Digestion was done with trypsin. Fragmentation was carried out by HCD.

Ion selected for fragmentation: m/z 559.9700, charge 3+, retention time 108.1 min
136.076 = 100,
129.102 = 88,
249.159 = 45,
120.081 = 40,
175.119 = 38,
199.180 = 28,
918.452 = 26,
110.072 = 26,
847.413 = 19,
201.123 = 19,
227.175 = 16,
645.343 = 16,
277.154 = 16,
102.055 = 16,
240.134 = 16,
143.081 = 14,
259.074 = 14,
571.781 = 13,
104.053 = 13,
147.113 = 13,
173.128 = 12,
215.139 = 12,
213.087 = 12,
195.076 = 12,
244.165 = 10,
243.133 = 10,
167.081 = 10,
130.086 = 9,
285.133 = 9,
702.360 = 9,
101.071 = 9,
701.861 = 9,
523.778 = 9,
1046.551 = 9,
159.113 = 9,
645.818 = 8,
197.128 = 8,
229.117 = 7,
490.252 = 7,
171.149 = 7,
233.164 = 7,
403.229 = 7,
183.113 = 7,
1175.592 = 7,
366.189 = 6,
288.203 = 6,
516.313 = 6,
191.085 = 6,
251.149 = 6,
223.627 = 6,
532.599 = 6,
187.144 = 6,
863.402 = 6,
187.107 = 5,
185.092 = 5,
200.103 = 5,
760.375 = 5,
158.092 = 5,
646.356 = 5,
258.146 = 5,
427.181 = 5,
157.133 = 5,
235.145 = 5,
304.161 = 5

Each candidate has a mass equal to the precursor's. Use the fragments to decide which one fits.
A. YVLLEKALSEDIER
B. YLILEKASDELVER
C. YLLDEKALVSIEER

Option B: YLILEKASDELVER.

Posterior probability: 0.90
Assignments: 102.055 Imm-E, 136.076 Imm-Y, 158.092 y1-NH3, 175.119 y1, 249.159 a2, 277.154 b2, 304.161 y2, 403.229 y3, 516.313 y4, 523.778 y9^2, 760.375 y6, 847.413 y7, 918.452 y8, 1046.551 y9, 1175.592 y10